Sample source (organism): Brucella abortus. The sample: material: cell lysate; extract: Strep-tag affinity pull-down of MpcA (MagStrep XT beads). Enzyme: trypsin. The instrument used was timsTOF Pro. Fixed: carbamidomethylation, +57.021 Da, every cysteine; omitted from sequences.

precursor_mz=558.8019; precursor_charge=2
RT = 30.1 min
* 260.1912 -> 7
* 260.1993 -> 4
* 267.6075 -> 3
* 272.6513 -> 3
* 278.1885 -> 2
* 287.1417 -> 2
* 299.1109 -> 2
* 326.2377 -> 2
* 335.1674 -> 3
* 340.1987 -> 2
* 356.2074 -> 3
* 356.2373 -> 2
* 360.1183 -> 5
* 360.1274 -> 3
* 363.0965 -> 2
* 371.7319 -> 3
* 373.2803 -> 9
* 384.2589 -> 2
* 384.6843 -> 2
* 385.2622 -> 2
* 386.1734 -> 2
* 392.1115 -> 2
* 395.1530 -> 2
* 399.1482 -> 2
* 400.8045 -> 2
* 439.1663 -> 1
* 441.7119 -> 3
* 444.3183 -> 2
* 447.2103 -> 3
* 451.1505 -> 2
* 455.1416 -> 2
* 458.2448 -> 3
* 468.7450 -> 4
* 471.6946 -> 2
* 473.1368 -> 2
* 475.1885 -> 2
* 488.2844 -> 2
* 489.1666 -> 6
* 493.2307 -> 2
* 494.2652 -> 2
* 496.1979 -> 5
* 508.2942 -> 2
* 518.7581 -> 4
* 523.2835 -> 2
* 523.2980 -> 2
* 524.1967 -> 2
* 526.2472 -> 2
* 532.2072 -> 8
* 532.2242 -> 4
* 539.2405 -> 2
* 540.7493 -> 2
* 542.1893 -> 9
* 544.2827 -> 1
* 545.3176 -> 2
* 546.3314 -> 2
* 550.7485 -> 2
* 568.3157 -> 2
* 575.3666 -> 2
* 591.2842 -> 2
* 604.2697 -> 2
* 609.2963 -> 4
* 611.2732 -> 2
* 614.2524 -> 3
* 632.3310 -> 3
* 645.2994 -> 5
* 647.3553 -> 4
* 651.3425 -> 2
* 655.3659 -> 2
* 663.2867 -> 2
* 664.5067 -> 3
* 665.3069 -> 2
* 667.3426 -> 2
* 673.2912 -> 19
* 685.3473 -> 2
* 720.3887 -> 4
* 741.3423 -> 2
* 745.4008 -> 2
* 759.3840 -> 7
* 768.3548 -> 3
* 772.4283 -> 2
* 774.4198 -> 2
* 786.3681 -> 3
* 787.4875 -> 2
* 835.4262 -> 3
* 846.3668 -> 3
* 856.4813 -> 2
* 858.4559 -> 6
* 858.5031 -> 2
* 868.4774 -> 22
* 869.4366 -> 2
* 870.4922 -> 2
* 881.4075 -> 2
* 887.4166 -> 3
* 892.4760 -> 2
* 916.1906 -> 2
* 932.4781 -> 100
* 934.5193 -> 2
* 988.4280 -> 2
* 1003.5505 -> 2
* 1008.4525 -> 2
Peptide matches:
1. ALPDM(ox)EAILK (prob. 0.99)
PTMs: oxidation on M5 | Error: -0.4 ppm | Share of listed intensity explained: 42%
Assigned peaks:
- y2 +LK, 260.1993
- y3 +I, 373.2803
- y4 +A, 444.3183
- y6 +M(ox)E, 720.3887
- y7 +D, 835.4262
- y8 +P, 932.4781
- y9^2+ +L, 523.2835
- b6, 673.2912
- y8-CH4SO, 868.4774
- DM(ox)E internal, 392.1115
- PDM(ox)E internal, 489.1666